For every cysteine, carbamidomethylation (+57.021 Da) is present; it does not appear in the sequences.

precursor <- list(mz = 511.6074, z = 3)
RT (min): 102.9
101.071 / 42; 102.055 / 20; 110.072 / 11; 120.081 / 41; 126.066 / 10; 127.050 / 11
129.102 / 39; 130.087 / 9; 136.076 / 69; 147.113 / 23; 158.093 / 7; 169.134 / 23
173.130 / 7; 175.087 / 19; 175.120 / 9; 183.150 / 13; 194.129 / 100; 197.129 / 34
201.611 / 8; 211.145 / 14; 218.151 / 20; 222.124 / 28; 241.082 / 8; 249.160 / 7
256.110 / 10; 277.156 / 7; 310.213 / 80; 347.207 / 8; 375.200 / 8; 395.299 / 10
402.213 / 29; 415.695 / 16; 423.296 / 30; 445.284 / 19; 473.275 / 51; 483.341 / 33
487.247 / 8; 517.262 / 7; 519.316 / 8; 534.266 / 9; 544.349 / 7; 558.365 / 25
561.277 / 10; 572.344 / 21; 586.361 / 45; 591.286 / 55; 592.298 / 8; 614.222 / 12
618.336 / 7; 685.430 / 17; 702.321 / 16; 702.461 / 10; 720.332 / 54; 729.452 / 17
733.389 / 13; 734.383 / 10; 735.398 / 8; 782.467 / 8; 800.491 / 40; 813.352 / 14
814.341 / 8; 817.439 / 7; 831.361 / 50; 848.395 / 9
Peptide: IPVLYVQEGNW(ox)AK
Posterior probability: 0.75
Other contenders: something else, 0.25
Measured neutral mass: 1531.800 Da
Peak identities:
101.07  imm Q
102.06  imm E
129.10  y1-H2O+
130.09  y1-NH3+
136.08  imm Y
147.11  y1+
183.15  a2+
211.15  b2+
218.15  y2+
310.21  b3+
395.30  a4+
402.21  y3-H2O+
415.70  y7-H2O++
423.30  b4+
473.28  PVLY internal
534.27  y4+
558.37  a5+
572.34  PVLYV internal
586.36  b5+
591.29  y5+
685.43  b6+
702.32  y6-H2O+
720.33  y6+
831.36  y7-NH3+
848.40  y7+

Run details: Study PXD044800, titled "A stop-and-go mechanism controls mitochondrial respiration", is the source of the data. organism=Saccharomyces cerevisiae. The sample: material: mitochondria. Proteins were cut into peptides with trypsin. The experiment used Orbitrap Exploris 480 as its mass spectrometer.